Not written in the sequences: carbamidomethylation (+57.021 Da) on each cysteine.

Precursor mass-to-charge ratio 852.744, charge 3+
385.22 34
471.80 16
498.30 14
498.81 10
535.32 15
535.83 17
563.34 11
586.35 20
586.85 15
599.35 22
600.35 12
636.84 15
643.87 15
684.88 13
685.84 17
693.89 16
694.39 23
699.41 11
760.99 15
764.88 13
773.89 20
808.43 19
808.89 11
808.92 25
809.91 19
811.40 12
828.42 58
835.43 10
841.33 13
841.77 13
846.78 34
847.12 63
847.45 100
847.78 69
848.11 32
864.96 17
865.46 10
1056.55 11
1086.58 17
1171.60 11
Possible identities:
1. IRNISDLEAGTDTNDIDNTIHQT 0.90
Modifications: none; Calculated monoisotopic mass: 2555.2100 Da; Explained intensity: 36%; Bonds covered: 7 of 22; Source protein: Probable ATP-dependent permease (ADP1, P25371); Precursor neutral mass: 2555.210 Da; Stretches of unproven order: I1-D6, L7-G10, T11-N14, D15-I16, D17-N18, H21-T23
Assignments: 385.22 -> y3, 498.30 -> y4, 535.32 -> b10++, 599.35 -> y5, 684.88 -> b13-H2O++ or y12-H2O++, 693.89 -> y12++ or b13++, 699.41 -> b6, 808.43 -> y15++ or b15++, 811.40 -> y7-NH3, 828.42 -> y7, 847.12 -> prec-H2O+++, 864.96 -> b16++, 1056.55 -> y9, 1086.58 -> b20++

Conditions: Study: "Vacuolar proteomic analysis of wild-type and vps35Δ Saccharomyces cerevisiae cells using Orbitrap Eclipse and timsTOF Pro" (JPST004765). The origin of the sample is Saccharomyces cerevisiae. Sample conditions: strain: BY4741; material: isolated vacuoles; genotype: wild type; time: stationary phase. The peptides result from digestion with trypsin. Fragment masses are of low resolution, good to about 0.5 m/z.